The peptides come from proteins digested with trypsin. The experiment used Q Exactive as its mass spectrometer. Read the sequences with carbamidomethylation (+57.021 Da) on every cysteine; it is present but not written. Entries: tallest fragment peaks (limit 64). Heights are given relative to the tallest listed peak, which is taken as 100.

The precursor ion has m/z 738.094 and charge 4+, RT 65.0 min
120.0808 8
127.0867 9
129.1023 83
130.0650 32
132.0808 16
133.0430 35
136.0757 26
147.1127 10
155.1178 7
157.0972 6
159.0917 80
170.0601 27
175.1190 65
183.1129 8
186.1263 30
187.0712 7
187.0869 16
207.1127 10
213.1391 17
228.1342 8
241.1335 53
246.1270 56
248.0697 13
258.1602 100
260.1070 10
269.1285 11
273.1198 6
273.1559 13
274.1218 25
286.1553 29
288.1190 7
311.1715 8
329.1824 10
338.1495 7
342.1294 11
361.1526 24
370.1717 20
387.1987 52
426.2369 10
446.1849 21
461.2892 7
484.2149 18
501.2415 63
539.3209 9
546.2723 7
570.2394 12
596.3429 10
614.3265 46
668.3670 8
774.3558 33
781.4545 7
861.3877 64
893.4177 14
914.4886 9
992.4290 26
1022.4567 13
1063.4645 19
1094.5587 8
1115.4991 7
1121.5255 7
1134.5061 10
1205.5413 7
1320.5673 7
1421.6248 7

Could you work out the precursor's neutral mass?
From (m/z − 1.00728) × 4 we get 2948.347 Da.

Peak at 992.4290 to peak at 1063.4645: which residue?
That is a gap of 71.0355, so it matches alanine (A) (residue mass 71.0371).

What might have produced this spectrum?
#1 WVCLSGKPEDLDKTDAAAMSCINPDR, very strong

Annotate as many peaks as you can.
175.1190,y1
387.1987,y3
501.2415,y4
614.3265,y5
774.3558,y6
861.3877,y7
992.4290,y8
1063.4645,y9
1134.5061,y10
1205.5413,y11
1320.5673,y12
1421.6248,y13
286.1553,b2
446.1849,b3
273.1198,y2-NH3
370.1717,y3-NH3
484.2149,y4-NH3
1115.4991,y20-NH3^2+
258.1602,a2
187.0712,internal DA
228.1342,internal IN
246.1270,internal CL-CO
248.0697,internal SC
260.1070,internal VC
273.1559,internal SGK
274.1218,internal CL
288.1190,internal TDA
342.1294,internal PED
361.1526,internal CLS
570.2394,internal PEDLD
133.0430,imm(C(cam))
159.0917,imm(W)

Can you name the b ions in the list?
b2 and b3.

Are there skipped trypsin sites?
The peptide has 1, after K13.

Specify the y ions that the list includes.
y1, y3, y4, y5, y6, y7, y8, y9, y10, y11, y12 and y13.